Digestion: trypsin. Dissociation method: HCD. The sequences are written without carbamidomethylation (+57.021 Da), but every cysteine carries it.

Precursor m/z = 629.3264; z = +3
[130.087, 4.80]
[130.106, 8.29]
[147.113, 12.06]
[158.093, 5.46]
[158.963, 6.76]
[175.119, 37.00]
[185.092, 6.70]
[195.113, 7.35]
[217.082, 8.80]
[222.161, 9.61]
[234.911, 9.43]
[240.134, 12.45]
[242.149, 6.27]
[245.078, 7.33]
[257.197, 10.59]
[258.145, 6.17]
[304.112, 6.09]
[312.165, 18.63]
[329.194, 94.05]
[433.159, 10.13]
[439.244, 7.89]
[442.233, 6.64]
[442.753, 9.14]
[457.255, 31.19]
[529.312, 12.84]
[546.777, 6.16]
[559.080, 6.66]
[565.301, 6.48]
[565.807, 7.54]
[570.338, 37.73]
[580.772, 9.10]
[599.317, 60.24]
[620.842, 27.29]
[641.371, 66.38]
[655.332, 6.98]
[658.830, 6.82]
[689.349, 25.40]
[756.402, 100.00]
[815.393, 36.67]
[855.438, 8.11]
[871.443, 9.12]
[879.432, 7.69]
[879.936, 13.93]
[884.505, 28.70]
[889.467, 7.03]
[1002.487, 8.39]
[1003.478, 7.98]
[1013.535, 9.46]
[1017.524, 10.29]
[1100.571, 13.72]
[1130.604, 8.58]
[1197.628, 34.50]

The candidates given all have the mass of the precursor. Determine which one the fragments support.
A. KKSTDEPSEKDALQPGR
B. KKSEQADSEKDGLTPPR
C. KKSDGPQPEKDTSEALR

A, i.e. KKSTDEPSEKDALQPGR.

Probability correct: 99%
Labelled peaks:
- 158.09: y(1)-NH3
- 175.12: y(1)
- 185.09: int PS
- 217.08: int TD
- 240.13: int EK-H2O
- 242.15: int LQ
- 245.08: int DE
- 257.20: b(2)
- 258.15: int EK
- 304.11: int STD
- 312.17: y(3)-NH3
- 329.19: y(3)
- 433.16: int STDE
- 439.24: y(4)-H2O
- 442.23: int PSEK
- 442.75: y(8)²⁺
- 457.26: y(4)
- 570.34: y(5)
- 599.32: y(11)²⁺
- 641.37: y(6)
- 655.33: y(12)-NH3²⁺
- 658.83: b(12)²⁺
- 689.35: b(6)
- 756.40: y(7)
- 815.39: y(15)²⁺
- 879.43: y(16)²⁺
- 879.94: y(16)²⁺ iso1
- 884.51: y(8)
- 1002.49: b(9)
- 1013.54: y(9)
- 1100.57: y(10)
- 1197.63: y(11)